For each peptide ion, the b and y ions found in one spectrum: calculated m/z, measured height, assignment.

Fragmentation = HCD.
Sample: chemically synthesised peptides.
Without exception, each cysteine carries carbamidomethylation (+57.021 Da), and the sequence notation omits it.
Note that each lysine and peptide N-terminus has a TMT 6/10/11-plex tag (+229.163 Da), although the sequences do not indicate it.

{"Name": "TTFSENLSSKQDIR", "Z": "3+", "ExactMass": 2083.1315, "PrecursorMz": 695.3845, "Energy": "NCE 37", "ions": {"175.119": [20, "y1"], "288.203": [100, "y2"], "331.218": [7, "b1"], "403.230": [1, "y3"], "432.266": [6, "b2"], "531.809": [1, "y7++"], "579.334": [7, "b3"], "588.351": [1, "y8++"], "645.372": [4, "y9++"], "666.366": [6, "b4"], "753.410": [2, "y11++"], "777.432": [3, "b10++"], "795.409": [10, "b5"], "826.944": [3, "y12++"], "841.462": [3, "b11++"], "877.468": [6, "y13++"], "898.975": [52, "b12++"], "909.452": [12, "b6"], "955.517": [7, "b13++"], "975.578": [2, "y6"], "1022.536": [3, "b7"], "1062.610": [5, "y7"], "1109.568": [2, "b8"], "1175.695": [1, "y8"], "1196.600": [1, "b9"], "1289.737": [1, "y9"], "1505.812": [1, "y11"]}}

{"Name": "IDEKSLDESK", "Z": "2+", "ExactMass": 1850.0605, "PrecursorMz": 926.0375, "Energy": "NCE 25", "ions": {"343.254": [14, "b1"], "376.276": [11, "y1"], "458.281": [34, "b2"], "463.308": [32, "y2"], "587.324": [11, "b3"], "592.350": [100, "y3"], "630.366": [23, "b7++"], "632.879": [25, "y7++"], "694.887": [5, "b8++"], "697.401": [93, "y8++"], "707.377": [12, "y4"], "754.914": [19, "y9++"], "820.461": [5, "y5"], "907.493": [15, "y6"], "944.582": [12, "b4"], "1031.614": [8, "b5"], "1144.698": [8, "b6"], "1259.725": [91, "b7"], "1264.751": [6, "y7"], "1388.767": [19, "b8"], "1393.794": [18, "y8"], "1508.821": [12, "y9"]}}

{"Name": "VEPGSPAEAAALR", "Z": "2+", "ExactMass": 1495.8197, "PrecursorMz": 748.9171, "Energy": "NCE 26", "ions": {"175.119": [21, "y1"], "288.203": [1, "y2"], "329.239": [44, "b1"], "359.240": [2, "y3"], "430.277": [8, "y4"], "458.281": [100, "b2"], "501.314": [22, "y5"], "520.280": [2, "y11++"], "555.334": [2, "b3"], "584.801": [1, "y12++"], "612.355": [3, "b4"], "630.357": [1, "y6"], "699.387": [14, "b5"], "701.394": [1, "y7"], "798.447": [14, "y8"], "867.477": [3, "b7"], "885.479": [3, "y9"], "942.500": [4, "y10"], "996.520": [17, "b8"], "1039.553": [90, "y11"], "1067.557": [4, "b9"], "1138.594": [6, "b10"], "1168.596": [34, "y12"], "1209.631": [9, "b11"], "1322.715": [9, "b12"]}}

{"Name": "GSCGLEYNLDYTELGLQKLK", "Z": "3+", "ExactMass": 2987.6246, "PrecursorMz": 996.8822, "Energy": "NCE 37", "ions": {"287.192": [12, "b1"], "374.224": [11, "b2"], "376.276": [55, "y1"], "423.812": [5, "y3++"], "487.842": [11, "y4++"], "489.360": [34, "y2"], "534.254": [15, "b3"], "544.384": [13, "y5++"], "572.895": [31, "y6++"], "591.276": [23, "b4"], "629.437": [31, "y7++"], "693.958": [13, "y8++"], "704.360": [46, "b5"], "744.482": [12, "y9++"], "826.013": [37, "y10++"], "833.402": [100, "b6"], "846.618": [25, "y3"], "883.527": [8, "y11++"], "974.676": [16, "y4"], "1078.622": [8, "y14++"], "1087.760": [10, "y5"], "1110.509": [31, "b8"], "1144.782": [46, "y6"], "1223.593": [13, "b9"], "1250.643": [8, "b18++"], "1257.866": [19, "y7"], "1307.185": [5, "b19++"], "1338.620": [34, "b10"], "1386.908": [7, "y8"], "1487.956": [6, "y9"]}}

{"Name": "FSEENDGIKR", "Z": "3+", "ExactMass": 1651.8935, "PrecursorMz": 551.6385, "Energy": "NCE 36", "ions": {"175.119": [15, "y1"], "266.692": [1, "y2++"], "351.745": [100, "y4++"], "377.239": [7, "b1"], "409.258": [2, "y5++"], "464.271": [4, "b2"], "466.280": [10, "y6++"], "530.801": [8, "y7++"], "593.313": [11, "b3"], "595.322": [2, "y8++"], "638.838": [10, "y9++"], "702.482": [4, "y4"], "722.356": [10, "b4"], "739.898": [13, "b9++"], "836.399": [4, "b5"], "951.426": [30, "b6"], "1008.447": [5, "b7"], "1121.531": [2, "b8"], "1276.669": [1, "y9"]}}

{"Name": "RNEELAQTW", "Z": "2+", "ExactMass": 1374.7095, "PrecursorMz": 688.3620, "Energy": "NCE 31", "ions": {"205.097": [34, "y1"], "306.145": [50, "y2"], "379.703": [16, "b4++"], "386.271": [5, "b1"], "434.203": [3, "y3"], "436.245": [18, "b5++"], "471.764": [32, "b6++"], "500.314": [4, "b2"], "535.793": [100, "b7++"], "586.317": [60, "b8++"], "629.357": [9, "b3"], "758.399": [22, "b4"], "871.484": [22, "b5"], "942.521": [50, "b6"], "1070.579": [63, "b7"], "1171.627": [15, "b8"]}}

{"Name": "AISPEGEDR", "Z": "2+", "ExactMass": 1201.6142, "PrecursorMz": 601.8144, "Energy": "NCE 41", "ions": {"175.119": [100, "y1"], "290.146": [54, "y2"], "301.207": [69, "b1"], "414.291": [45, "b2"], "476.210": [44, "y4"], "501.323": [63, "b3"], "605.253": [1, "y5"], "702.305": [23, "y6"], "727.419": [22, "b5"], "784.440": [17, "b6"], "789.337": [25, "y7"], "902.421": [22, "y8"], "913.483": [13, "b7"], "1028.510": [20, "b8"]}}